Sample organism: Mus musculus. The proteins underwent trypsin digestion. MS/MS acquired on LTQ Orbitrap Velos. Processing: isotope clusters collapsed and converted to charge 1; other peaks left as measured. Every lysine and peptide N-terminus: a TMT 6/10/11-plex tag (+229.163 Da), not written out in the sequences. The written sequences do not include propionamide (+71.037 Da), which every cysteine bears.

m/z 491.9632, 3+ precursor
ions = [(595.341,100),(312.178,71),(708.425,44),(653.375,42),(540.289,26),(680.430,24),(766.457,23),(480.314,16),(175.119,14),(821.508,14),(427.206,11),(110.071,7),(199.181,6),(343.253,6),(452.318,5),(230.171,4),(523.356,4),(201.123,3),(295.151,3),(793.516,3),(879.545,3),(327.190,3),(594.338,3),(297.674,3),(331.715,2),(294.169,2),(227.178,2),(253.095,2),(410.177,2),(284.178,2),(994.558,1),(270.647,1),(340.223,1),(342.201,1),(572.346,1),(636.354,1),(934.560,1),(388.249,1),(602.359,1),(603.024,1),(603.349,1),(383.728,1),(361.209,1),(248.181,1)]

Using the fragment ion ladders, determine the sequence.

The precursor at m/z 491.9632 with charge 3+ has a neutral mass of 1472.868 Da.

y series read C-terminus first; origin at water plus a proton (19.018):
y1 175.119: +156.101 = R
y2 312.178: +137.059 = H
y3 427.206: +115.028 = D
y4 540.289: +113.083 = L/I
y5 653.375: +113.086 = L/I
y6 766.457: +113.082 = L/I
y7 879.545: +113.088 = L/I
Final y -> MH+: 594.33 = a gap (residues unknown)

b series, N-terminal residue first, counted from a proton (1.007):
b1 343.253: +342.246 = L/I with the terminal +229.16
b2 480.314: +137.061 = H
b3 595.341: +115.027 = D
b4 708.425: +113.084 = L/I
b5 821.508: +113.083 = L/I

LHDIIIIDHR matches; calculated mass 1472.867 Da. Telling L from I takes more than these masses.

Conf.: very strong, 99%
Peak identities: 110.071: immonium H; 175.119: y1; 230.171: cleaved tag; 253.095: int HD; 270.647: y4²⁺; 294.169: y2-H2O; 295.151: y2-NH3; 312.178: y2; 327.190: y5²⁺; 342.201: int DII; 343.253: b1; 383.728: y6²⁺; 410.177: y3-NH3; 427.206: y3; 452.318: a2; 480.314: b2; 540.289: y4; 595.341: b3; 653.375: y5; 680.430: a4; 708.425: b4; 766.457: y6; 793.516: a5; 821.508: b5; 879.545: y7